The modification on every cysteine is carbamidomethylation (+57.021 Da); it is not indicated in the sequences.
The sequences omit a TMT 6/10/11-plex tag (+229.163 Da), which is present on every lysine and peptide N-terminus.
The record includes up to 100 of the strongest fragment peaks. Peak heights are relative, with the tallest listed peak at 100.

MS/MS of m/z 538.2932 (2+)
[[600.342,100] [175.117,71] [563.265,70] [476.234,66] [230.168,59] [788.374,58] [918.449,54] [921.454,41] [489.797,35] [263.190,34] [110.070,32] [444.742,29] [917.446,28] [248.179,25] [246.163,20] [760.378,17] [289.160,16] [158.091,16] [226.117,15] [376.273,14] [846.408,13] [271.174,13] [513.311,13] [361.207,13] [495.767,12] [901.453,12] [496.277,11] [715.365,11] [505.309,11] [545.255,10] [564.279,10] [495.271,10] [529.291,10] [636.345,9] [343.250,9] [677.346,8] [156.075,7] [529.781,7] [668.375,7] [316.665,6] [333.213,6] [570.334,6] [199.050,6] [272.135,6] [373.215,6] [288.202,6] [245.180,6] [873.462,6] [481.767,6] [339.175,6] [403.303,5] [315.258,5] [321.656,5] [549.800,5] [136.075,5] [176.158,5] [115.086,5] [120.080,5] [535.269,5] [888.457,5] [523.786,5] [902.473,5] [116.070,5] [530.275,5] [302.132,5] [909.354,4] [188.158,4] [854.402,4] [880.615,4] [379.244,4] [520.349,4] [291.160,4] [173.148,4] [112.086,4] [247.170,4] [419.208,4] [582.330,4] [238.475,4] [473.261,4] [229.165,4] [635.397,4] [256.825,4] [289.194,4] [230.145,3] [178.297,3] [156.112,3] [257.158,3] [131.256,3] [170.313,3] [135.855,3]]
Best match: MDSPQIR
Posterior probability: 0.90
Could also be: none
PTMs: only the fixed ones | Chemical formula: C42[13C]4H79N12[15N]O14S | Calculated mass: 1074.5695 Da | Precursor error: +2.2 ppm | Share of listed intensity explained: 49% | Backbone bonds with an ion: 5 of 6 | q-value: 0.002 | From protein: SLIT-ROBO Rho GTPase-activating protein 2 (Srgap2, Q91Z67) | Location: 914-920 | Stretches of unproven order: P4-Q5
Labelled peaks: {"y1+": 175.117, "y2+": 288.202, "y4+": 513.311, "y4++": 257.158, "y5+": 600.342, "y6+": 715.365, "b1+": 361.207, "b2+": 476.234, "b3+": 563.265, "b5+": 788.374, "b6+": 901.453, "y1-NH3+": 158.091, "y2-NH3+": 271.174, "y4-NH3+": 496.277, "y5-H2O+": 582.330, "b3-H2O+": 545.255, "a1+": 333.213, "a3+": 535.269, "a5+": 760.378, "a6+": 873.462, "prec-NH3++": 529.781, "int PQ": 226.117, "imm R-NH3": 112.086, "tag ion": 230.168}

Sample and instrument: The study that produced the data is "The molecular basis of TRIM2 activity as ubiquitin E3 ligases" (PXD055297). Species in the dataset: Homo sapiens and Mus musculus. The sample: method: TMT isobaric labelling, high pH reversed-phase fractionation, nanoLC-MS/MS DDA; fraction: fraction 7. The digest was prepared with trypsin. Precursors were fragmented using HCD.